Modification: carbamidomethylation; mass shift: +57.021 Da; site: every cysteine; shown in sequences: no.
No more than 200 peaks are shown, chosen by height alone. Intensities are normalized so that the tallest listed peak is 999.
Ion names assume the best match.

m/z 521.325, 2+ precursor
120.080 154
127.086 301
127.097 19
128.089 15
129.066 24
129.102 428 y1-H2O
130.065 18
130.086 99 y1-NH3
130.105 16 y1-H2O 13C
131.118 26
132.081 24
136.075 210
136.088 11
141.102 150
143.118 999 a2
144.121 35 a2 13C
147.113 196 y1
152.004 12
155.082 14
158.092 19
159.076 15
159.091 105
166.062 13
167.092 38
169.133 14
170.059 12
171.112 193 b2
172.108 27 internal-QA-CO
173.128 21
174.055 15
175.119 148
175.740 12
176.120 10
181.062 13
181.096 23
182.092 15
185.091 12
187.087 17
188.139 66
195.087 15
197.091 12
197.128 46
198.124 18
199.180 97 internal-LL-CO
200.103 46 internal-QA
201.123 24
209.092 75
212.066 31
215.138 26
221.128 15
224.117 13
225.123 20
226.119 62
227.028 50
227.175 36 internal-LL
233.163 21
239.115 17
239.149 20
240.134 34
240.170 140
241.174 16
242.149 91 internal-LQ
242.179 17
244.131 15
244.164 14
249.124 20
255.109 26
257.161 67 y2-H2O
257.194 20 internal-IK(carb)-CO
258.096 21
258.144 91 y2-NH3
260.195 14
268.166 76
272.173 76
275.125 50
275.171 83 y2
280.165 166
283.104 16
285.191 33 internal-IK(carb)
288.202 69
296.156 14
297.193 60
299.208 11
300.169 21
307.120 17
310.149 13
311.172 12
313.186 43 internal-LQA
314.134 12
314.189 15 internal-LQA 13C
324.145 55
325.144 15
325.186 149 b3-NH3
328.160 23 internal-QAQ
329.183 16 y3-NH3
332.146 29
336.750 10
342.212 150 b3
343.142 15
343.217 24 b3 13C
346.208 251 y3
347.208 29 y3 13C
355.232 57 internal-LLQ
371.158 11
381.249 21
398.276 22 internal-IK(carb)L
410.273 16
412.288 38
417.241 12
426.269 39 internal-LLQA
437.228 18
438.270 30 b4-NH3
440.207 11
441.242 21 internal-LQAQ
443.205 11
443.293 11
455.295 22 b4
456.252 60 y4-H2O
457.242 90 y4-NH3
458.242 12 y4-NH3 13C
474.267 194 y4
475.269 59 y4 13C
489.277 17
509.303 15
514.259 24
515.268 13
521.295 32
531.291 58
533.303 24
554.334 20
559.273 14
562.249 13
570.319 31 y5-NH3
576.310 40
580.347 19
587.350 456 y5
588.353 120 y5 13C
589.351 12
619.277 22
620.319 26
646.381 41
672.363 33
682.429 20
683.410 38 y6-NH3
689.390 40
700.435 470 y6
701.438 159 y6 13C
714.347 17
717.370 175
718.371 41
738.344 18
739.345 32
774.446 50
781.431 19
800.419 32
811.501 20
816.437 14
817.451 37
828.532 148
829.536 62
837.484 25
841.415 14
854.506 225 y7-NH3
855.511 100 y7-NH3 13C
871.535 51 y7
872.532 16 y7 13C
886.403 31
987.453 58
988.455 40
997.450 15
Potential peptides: {"GIK(carb)LLQAQK": "90%"}
Mods: carbamylation on K3; Monoisotopic mass: 1040.6342 Da; Bonds covered: 7 of 8; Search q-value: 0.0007; Precursor neutral mass: 1040.635 Da; Order taken from the database: G1-I2

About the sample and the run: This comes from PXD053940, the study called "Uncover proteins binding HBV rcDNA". Sample from Homo sapiens. Sample conditions: strain: HepG2-NTCP-K7; material: cell extract; time: 5 min; extract: streptavidin bead pull-down, urea elution. Digestion enzyme: trypsin. How were the spectra acquired? On Orbitrap Exploris 480, using HCD.